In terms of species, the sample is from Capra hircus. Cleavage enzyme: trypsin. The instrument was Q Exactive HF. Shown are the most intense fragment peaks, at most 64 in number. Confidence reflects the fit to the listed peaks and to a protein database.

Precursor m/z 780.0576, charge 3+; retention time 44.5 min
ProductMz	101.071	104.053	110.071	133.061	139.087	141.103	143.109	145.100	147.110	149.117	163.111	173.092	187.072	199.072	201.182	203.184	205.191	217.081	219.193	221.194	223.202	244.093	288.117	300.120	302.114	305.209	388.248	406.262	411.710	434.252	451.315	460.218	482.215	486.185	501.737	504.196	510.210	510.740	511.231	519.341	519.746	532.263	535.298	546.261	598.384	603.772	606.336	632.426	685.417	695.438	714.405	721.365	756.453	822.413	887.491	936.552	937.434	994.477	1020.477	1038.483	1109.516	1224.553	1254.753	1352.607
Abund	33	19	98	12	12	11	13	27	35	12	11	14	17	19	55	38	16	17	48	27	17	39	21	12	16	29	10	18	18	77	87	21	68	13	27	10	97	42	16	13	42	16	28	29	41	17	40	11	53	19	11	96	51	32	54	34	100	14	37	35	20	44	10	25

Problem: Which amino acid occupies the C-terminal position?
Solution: Lysine (K).

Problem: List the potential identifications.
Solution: [iTRAQ8plex]-ETADTDTADQVMASFK[iTRAQ8plex] (firm)

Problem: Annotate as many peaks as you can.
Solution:
- 101.07: immonium Q
- 104.05: immonium M
- 173.09: int. TA
- 187.07: int. AD
- 199.07: int. DT-H2O
- 217.08: int. DT
- 244.09: int. DQ
- 288.12: int. TAD
- 305.21: intact tag
- 406.26: a1
- 434.25: b1
- 451.32: y1
- 535.30: b2
- 598.38: y2
- 606.34: b3
- 685.42: y3
- 721.37: b4
- 756.45: y4
- 822.41: b5
- 887.49: y5
- 937.43: b6
- 1020.48: b7-H2O
- 1038.48: b7
- 1109.52: b8
- 1224.55: b9
- 1352.61: b10